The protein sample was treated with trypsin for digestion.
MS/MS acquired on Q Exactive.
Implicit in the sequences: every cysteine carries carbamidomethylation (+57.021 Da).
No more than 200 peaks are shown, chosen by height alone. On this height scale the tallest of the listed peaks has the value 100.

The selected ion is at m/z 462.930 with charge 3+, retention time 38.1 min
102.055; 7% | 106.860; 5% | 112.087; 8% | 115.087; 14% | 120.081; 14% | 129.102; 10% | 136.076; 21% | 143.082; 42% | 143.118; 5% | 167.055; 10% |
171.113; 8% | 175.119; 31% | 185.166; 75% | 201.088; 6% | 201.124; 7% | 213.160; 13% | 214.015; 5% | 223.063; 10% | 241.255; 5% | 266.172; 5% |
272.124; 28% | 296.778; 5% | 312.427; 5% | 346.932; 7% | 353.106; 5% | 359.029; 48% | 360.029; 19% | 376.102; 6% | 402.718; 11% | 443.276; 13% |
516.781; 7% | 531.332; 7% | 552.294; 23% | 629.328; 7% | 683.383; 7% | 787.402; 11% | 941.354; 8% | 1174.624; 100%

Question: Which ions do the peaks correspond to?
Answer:
mz,ion
175.119,y1 +R
531.332,y4 +VTR
266.172,y4^2
402.718,y7^2 +ASD
516.781,y9^2 +EV
552.294,y10^2 +A
1174.624,y11 +A
213.160,b2 +LV
629.328,y5-NH3
787.402,y7-NH3
185.166,a2
115.087,AA-CO internal
143.082,AA internal
143.118,VA-CO internal
171.113,VA internal
201.088,AE internal
201.124,VT internal
272.124,AAE internal
102.055,immonium E
112.087,immonium R-NH3

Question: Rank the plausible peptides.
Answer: LVAAEVASDVTRR (0.99)

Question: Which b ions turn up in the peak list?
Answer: b2.

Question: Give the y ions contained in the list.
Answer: y1, y4, y7, y9, y10 and y11.

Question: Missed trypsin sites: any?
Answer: No cut occurred after R12, so the count is 1.

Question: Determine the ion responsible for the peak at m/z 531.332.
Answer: The annotation at m/z 531.332 is y4, which stands for the last 4 residues (VTRR), charge 1+.